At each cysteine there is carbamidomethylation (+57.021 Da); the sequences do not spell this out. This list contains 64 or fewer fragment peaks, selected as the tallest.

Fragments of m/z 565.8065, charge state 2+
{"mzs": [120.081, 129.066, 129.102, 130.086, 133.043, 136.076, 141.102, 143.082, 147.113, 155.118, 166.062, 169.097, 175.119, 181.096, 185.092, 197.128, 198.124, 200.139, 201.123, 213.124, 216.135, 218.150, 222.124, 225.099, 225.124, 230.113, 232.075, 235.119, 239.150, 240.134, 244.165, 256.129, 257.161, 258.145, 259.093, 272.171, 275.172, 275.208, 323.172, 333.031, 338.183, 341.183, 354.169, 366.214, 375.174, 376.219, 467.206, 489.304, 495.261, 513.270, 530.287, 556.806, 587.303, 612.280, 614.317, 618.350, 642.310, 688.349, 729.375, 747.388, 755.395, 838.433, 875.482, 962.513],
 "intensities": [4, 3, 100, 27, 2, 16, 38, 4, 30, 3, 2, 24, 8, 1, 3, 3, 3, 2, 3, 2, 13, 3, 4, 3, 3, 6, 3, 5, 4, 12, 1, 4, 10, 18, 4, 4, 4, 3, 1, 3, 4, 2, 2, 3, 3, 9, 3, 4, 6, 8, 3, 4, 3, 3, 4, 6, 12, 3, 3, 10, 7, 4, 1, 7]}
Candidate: (+26)-AASKEELTQK (prob. 85%); alternatively other (prob. 15%)
Modifications: an acetaldehyde adduct on the N-terminus
Precursor mass error: +0.5 ppm
Backbone bonds with an ion: 8 of 9
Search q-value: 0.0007
Protein match: Imidazolonepropionase (hutI, Q73RN8)
Protein positions: 111-120
Taxon: Treponema denticola
Residues whose order the peaks leave open: A1-A2
Peak annotations: 129.102 y1-H2O; 130.086 y1-NH3; 141.102 a2; 147.113 y1; 169.097 b2; 198.124 internal SK-H2O; 216.135 internal SK; 230.113 internal TQ; 256.129 b3; 257.161 y2-H2O; 258.145 y2-NH3; 259.093 internal EE; 275.172 y2; 366.214 b4-H2O; 376.219 y3; 489.304 y4; 495.261 b5-H2O; 513.270 b5; 556.806 prec-H2O++; 614.317 a6; 618.350 y5; 642.310 b6; 729.375 y6-H2O; 747.388 y6; 755.395 b7; 838.433 b8-H2O; 875.482 y7; 962.513 y8

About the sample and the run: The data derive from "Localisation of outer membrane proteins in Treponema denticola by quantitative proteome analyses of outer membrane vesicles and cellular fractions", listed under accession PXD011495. The sample was obtained from Treponema denticola ATCC 35405. Experimental condition: strain: ATCC 35405. Enzyme: trypsin. Acquisition was done on Q Exactive.